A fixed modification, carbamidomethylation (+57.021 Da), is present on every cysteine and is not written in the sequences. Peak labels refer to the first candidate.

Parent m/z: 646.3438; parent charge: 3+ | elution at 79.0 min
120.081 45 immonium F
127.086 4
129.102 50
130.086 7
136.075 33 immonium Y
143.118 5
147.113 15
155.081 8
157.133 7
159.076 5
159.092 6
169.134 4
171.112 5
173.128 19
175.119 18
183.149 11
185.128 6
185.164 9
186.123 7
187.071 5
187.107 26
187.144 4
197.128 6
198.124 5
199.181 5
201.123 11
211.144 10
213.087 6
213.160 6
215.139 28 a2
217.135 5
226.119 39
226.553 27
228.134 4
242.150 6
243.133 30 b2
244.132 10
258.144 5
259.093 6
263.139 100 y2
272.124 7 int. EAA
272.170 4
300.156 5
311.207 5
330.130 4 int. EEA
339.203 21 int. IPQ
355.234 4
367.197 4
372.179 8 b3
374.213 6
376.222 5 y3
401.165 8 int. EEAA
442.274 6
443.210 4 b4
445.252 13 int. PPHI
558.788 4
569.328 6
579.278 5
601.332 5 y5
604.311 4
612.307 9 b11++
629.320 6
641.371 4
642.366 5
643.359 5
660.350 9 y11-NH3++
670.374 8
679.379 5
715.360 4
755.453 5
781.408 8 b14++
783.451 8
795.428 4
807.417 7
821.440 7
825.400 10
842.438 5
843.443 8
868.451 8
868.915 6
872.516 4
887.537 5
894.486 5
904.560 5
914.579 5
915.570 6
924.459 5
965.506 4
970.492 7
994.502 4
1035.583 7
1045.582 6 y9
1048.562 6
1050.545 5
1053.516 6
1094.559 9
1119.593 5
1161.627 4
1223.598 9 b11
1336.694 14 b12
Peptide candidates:
1. IEEAASYKPPHIPQLPF: 0.99
Modified residues: none
Calculated mass: 1936.0094 Da
Mass error: +0.1 ppm
Matched intensity: 37%
Bond coverage: 8 of 16
Observed mass: 1936.010 Da
Cleavage: one end was not made by the enzyme

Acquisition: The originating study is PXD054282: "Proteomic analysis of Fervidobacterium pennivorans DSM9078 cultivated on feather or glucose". This sample is of Fervidobacterium pennivorans DSM 9078 origin. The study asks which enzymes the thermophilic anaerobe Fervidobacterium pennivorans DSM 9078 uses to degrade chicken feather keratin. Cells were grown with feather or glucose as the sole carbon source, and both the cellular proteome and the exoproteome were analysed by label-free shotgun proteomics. Recorded for this sample: strain: DSM 9078; genome: CP003260. The protease here was trypsin. The instrument used was Orbitrap Exploris 480.